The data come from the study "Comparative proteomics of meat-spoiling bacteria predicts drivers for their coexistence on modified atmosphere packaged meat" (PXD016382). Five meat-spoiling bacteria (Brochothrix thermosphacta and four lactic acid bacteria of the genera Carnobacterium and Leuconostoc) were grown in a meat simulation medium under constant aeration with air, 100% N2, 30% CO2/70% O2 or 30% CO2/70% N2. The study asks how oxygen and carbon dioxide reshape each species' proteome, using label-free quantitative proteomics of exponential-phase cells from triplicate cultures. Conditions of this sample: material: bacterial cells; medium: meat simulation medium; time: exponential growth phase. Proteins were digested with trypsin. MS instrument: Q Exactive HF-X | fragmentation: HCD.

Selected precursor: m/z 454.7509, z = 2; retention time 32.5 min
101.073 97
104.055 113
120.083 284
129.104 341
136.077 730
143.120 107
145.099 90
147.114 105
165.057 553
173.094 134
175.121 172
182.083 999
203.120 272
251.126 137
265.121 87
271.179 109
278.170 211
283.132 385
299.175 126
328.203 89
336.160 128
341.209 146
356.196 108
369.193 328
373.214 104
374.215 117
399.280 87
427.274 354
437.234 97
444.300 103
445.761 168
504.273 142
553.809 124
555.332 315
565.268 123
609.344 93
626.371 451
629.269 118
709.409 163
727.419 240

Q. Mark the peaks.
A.
m/z 182.08: y1 +Y
m/z 283.13: y2 +T
m/z 427.27: b5
m/z 555.33: b6 +Q
m/z 278.17: b6^2
m/z 626.37: b7 +A
m/z 727.42: b8 +T
m/z 265.12: y2-H2O
m/z 336.16: y3-H2O
m/z 609.34: b7-NH3
m/z 709.41: b8-H2O
m/z 399.28: a5
m/z 145.10: internal-AT-CO
m/z 173.09: internal-AT
m/z 299.18: internal-GIQ
m/z 101.07: imm. Q
m/z 136.08: imm. Y

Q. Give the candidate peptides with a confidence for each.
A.
- KGAGIQATY [very strong, 99%]

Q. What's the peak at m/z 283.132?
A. For m/z 283.132, the assignment is y2: the last 2 residues (TY), charge 1+.

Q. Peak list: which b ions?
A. b5, b6, b7 and b8.

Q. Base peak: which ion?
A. The signal at m/z 182.083 corresponds to y1, namely the last residue (Y), charge 1+.